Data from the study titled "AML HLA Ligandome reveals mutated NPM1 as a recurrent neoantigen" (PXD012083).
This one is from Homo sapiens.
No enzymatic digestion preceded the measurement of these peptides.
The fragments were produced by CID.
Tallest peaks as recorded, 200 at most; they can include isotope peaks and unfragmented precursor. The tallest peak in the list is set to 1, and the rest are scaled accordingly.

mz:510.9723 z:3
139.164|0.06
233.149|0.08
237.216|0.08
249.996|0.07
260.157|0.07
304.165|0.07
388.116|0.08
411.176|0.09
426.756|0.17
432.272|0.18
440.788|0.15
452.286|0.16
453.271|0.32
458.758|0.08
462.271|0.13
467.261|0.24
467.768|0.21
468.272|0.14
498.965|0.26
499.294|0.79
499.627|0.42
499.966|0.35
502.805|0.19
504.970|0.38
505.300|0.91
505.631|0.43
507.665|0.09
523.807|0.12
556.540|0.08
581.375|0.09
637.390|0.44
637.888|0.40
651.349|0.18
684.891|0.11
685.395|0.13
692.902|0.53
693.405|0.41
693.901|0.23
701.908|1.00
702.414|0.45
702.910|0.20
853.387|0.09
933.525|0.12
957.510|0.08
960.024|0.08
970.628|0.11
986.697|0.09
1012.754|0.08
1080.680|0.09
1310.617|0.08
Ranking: {"KEVKLPGKGKSTMK": "90%"}
Mods: none | Chemical formula: C67H123N19O19S | Calculated monoisotopic mass: 1529.8963 Da | Matched intensity: 60% | Bonds covered: 6 of 13 | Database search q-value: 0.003 | Observed mass: 1529.895 Da | Order taken from the database: V3-K4, P6-K8, G9-M13
Ion assignments: 432.27 -> b8-NH3++ | 440.79 -> b8++ | 458.76 -> y9-NH3++ | 467.26 -> y9++ | 467.77 -> y9++ isotope | 468.27 -> y13+++ | 504.97 -> p-H2O+++ | 505.30 -> p-NH3+++ | 505.63 -> p-NH3+++ isotope | 523.81 -> y10++ | 581.38 -> b5-NH3 | 637.39 -> y12++ | 637.89 -> y12++ isotope | 651.35 -> y6 | 692.90 -> b13++ | 693.41 -> b13++ isotope | 693.90 -> b13++ 2nd isotope | 701.91 -> y13++ | 702.41 -> y13++ isotope | 702.91 -> y13++ 2nd isotope | 933.53 -> y9